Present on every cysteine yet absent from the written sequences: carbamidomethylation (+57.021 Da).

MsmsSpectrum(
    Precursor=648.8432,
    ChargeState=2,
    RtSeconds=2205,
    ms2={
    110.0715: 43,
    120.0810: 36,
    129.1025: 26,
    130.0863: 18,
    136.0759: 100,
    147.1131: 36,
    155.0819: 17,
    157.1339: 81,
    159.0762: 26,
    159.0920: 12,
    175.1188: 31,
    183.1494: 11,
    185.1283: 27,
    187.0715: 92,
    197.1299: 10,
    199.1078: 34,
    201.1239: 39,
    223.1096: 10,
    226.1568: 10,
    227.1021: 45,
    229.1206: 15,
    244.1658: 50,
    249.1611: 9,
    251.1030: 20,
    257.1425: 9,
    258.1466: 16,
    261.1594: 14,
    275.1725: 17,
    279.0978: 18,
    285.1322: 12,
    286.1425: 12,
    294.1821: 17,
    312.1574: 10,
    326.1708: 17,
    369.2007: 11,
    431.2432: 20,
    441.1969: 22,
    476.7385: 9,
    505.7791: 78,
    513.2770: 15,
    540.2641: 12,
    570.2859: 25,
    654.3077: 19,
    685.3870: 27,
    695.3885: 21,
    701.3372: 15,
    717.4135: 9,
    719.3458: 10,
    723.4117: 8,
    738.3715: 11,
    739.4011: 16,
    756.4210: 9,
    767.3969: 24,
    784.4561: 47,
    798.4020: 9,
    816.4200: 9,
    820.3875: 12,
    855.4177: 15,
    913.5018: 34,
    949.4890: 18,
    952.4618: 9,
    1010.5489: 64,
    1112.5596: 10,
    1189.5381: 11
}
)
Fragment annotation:
* 187.0715 = b2+
* 505.7791 = y9++
* 1010.5489 = y9+
* 244.1658 = y2+
* 784.4561 = y7+
* 147.1131 = y1+
* 913.5018 = y8+
* 685.3870 = y6+
* 129.1025 = y1-H2O+
* 159.0762 = a2+
* 441.1969 = PEVD internal
* 654.3077 = PEVDVN internal
* 130.0863 = y1-NH3+
* 326.1708 = EVP internal
* 258.1466 = a3+
* 286.1425 = b3+
* 540.2641 = PEVDV internal
* 226.1568 = y2-H2O+
Shortlist:
- GEVPEVDVNLPK with an M+1 precursor: 90%
- ALYNQYIHFK: 5%
PTMs: none; Explained intensity: 39%; Cleavages seen: 7 of 11

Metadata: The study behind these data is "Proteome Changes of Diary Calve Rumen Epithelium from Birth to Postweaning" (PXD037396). The sample analysed here came from Bos taurus. Sample details: strain: Holstein; material: rumen epithelium. The peptides result from digestion with trypsin. Fragmentation by HCD; spectra measured on Q Exactive HF.